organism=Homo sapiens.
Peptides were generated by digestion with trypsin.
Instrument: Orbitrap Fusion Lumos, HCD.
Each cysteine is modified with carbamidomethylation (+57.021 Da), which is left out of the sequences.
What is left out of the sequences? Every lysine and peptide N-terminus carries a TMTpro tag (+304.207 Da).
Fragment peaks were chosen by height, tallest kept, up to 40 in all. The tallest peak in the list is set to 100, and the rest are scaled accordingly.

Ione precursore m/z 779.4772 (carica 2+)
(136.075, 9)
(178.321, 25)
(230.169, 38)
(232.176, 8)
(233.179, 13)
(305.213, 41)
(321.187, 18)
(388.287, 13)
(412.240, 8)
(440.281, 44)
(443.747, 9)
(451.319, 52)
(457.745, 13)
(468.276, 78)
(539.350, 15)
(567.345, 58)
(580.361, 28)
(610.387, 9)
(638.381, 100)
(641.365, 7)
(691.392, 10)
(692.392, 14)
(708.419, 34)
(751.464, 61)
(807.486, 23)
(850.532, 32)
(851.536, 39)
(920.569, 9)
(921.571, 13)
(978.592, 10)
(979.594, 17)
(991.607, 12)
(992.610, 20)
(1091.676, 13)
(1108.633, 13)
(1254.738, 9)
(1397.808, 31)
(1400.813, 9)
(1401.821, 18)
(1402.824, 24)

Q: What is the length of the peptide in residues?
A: The peptide is 8 residues long.

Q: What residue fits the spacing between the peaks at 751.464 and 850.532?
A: The gap comes to 99.068. The residue that fits is valine (V), residue mass 99.068.

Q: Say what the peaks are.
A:
  136.075 imm. Y
  305.213 tag ion
  440.281 a1
  451.319 y1
  468.276 b1
  539.350 a2
  567.345 b2
  580.361 y2
  610.387 a3
  638.381 b3
  691.392 y3-NH3
  708.419 y3
  751.464 b4
  807.486 y4
  850.532 b5
  920.569 y5
  978.592 b6
  991.607 y6

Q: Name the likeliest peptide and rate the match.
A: YVALVQEK
Match confidence: 95%

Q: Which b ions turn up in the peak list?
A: b1, b2, b3, b4, b5 and b6.

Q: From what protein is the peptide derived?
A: Coatomer subunit beta (COPB1, P53618), residues 568 to 575 (not unique: other genes encoding it, 1).

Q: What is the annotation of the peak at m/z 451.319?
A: m/z 451.319 is y1: the last residue (K), charge 1+.

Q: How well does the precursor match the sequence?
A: m/z (calc) = 779.4784; error = -1.6 ppm.